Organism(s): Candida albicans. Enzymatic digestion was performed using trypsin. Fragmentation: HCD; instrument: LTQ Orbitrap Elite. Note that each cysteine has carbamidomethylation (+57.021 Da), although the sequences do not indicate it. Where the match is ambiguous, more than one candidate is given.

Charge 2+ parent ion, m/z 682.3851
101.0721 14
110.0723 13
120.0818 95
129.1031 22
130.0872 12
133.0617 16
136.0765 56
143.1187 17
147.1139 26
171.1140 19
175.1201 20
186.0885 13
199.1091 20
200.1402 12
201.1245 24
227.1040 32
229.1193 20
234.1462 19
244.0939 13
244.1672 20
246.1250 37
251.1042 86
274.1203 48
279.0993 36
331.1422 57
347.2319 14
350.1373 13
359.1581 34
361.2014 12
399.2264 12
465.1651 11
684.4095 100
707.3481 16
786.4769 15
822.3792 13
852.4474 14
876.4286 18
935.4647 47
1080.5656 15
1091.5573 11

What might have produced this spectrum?
LGIDINDYIISK (good)

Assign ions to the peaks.
129.10 -> y1-H2O, 130.09 -> y1-NH3, 136.08 -> imm(Y), 143.12 -> a2, 147.11 -> y1, 171.11 -> b2, 234.15 -> y2, 347.23 -> y3, 399.23 -> b4, 852.45 -> y7, 1080.57 -> y9